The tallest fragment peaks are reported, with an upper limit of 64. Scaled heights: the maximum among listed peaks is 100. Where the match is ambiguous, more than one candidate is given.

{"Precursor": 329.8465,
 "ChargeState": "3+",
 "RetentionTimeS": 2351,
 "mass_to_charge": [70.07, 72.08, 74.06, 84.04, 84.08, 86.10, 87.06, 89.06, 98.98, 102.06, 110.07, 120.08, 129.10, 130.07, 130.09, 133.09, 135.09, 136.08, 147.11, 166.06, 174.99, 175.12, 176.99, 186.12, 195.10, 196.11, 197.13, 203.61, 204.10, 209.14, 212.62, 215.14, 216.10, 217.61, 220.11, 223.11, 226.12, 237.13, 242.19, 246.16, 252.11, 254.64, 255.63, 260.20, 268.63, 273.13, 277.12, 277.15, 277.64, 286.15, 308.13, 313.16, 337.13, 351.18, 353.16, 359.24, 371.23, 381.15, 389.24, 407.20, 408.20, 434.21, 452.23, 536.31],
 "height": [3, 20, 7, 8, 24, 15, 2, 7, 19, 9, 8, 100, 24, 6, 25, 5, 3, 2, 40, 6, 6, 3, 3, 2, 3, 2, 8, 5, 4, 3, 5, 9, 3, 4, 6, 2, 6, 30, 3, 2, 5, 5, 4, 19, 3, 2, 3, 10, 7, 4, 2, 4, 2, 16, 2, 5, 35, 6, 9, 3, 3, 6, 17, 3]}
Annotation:
147.11	y1
74.06	y1²⁺
260.20	y2
389.24	y3
536.31	y4
237.13	b2
351.18	b3
452.23	b4
129.10	y1-H2O
130.09	y1-NH3
242.19	y2-H2O
371.23	y3-H2O
186.12	y3-H2O²⁺
434.21	b4-H2O
217.61	b4-H2O²⁺
209.14	a2
216.10	int(NT)
252.11	int(HN)
277.12	int(FE)
353.16	int(HNT)
72.08	Imm-V
84.04	Imm-E-H2O
84.08	Imm-K-NH3
86.10	Imm-L/I
87.06	Imm-N
102.06	Imm-E
110.07	Imm-H
120.08	Imm-F
Likeliest peptide: VHNTFELK
ID confidence: almost certain, 99%
Not ruled out: none close
Calculated monoisotopic mass: 986.5185 Da | Precursor error: -0.9 ppm | Intensity explained: 72% | Backbone bonds with an ion: 6 of 7 | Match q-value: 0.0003 | Protein match: Outer membrane protein beta-barrel domain-containing protein (PBR_0862, D8E0N5) | Position in protein: 468-475 | Species: Segatella baroniae | Observed mass: 986.518 Da | Stretches of unproven order: V1-H2

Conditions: Sample organism: Segatella baroniae B14. Recorded for this sample: strain: B14; material: cells; medium: M2-B. Enzyme: trypsin. Spectra from Q Exactive HF, fragmentation method HCD.